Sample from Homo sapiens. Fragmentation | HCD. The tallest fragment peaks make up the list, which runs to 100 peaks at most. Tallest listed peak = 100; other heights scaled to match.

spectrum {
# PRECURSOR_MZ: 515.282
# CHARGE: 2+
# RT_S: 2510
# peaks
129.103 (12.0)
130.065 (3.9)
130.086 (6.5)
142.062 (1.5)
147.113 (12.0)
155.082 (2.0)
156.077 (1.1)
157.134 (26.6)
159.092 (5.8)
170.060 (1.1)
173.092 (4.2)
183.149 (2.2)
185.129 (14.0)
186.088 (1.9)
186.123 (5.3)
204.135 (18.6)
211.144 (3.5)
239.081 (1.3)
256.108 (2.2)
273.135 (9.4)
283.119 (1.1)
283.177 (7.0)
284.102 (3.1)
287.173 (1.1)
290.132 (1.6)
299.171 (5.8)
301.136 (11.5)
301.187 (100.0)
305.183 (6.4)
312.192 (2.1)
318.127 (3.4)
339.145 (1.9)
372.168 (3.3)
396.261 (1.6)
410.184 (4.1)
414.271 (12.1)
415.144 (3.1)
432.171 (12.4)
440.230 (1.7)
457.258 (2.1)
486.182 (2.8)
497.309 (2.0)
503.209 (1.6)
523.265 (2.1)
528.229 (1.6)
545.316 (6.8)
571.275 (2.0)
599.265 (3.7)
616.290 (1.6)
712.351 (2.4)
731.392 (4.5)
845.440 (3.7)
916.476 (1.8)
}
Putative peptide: LANWMIPGK - 0.99
Formula: C48H76N12O11S
Backbone bonds with an ion: 8 of 8
Order not fixed by the main ion series: none
Fragment ions:
129.103 → y1-H2O
130.086 → y1-NH3
147.113 → y1
155.082 → int(PG)
157.134 → a2
159.092 → imm W
183.149 → int(IP-CO)
185.129 → b2
186.088 → int(AN)
186.123 → y2-H2O
204.135 → y2
211.144 → int(IP)
283.177 → y3-H2O
290.132 → int(WM-CO)
299.171 → b3
301.187 → y3
318.127 → int(WM)
372.168 → int(ANW)
396.261 → y4-H2O
414.271 → y4
432.171 → int(NWM)
503.209 → int(ANWM)
545.316 → y5
599.265 → b5-NH3
616.290 → b5
712.351 → b6-NH3
731.392 → y6
845.440 → y7
916.476 → y8